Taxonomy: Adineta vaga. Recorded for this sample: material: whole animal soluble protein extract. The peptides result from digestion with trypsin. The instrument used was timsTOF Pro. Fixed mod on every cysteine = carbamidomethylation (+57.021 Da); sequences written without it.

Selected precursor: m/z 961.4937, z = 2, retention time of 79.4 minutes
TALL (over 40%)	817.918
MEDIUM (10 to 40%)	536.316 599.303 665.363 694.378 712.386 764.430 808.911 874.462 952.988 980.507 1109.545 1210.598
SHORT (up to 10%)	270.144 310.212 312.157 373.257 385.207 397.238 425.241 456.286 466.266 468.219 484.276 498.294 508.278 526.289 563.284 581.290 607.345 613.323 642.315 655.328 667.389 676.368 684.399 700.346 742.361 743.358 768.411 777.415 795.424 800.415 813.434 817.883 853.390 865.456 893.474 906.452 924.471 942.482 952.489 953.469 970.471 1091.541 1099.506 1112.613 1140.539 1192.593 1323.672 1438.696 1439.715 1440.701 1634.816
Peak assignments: none
Top candidate: no peptide assigned
Measured neutral mass: 1920.973 Da